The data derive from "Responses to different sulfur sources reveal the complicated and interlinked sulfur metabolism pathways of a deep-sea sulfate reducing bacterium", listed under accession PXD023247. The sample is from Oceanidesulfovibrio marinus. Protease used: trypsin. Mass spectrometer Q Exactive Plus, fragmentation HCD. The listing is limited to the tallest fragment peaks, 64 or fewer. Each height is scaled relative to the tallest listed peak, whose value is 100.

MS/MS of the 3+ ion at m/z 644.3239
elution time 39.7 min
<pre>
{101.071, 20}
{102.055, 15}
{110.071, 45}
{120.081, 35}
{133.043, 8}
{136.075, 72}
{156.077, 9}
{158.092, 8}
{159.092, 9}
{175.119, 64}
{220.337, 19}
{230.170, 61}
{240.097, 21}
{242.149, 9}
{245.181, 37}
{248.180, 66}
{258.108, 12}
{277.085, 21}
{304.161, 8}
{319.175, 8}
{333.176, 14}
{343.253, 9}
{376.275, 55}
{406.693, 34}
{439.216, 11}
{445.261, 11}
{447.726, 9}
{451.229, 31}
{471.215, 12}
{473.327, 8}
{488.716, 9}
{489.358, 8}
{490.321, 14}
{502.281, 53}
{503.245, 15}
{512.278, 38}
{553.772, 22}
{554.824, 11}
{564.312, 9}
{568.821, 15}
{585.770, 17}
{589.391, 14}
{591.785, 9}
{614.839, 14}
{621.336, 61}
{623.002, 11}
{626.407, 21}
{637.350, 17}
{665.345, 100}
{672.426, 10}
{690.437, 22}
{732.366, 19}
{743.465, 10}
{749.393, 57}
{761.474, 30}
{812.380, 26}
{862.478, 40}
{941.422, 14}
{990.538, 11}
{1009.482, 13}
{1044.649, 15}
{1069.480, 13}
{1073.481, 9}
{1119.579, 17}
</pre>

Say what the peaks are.
y1+ at 175.119 | y2+ at 304.161 | y3+ at 451.229 | y4+ at 564.312 | y5+ at 621.336 | y6+ at 749.393 | y7+ at 862.478 | y8+ at 990.538 | y9+ at 1119.579 | b3+ at 445.261 | b4+ at 502.281 | b5+ at 665.345 | b6+ at 812.380 | b7+ at 941.422 | b8+ at 1069.480 | y1-NH3+ at 158.092 | y6-NH3+ at 732.366 | a5+ at 637.350 | int. EQ-H2O at 240.097 | int. QL at 242.149 | int. EQ at 258.108 | int. M[Oxidation]E at 277.085 | Q immonium at 101.071 | E immonium at 102.055 | F immonium at 120.081 | Y immonium at 136.075 | tag ion at 230.170

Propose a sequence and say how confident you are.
{"[TMT6plex]-SGAGYM[Oxidation]EQLQGIFER": 0.99}

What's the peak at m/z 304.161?
At m/z 304.161: y2+, corresponding to the last 2 residues (ER), charge 1+.

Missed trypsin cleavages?
No, none.

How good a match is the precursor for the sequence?
The deviation from the calculated m/z of 644.3225 is +2.1 ppm.

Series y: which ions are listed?
y1, y2, y3, y4, y5, y6, y7, y8 and y9.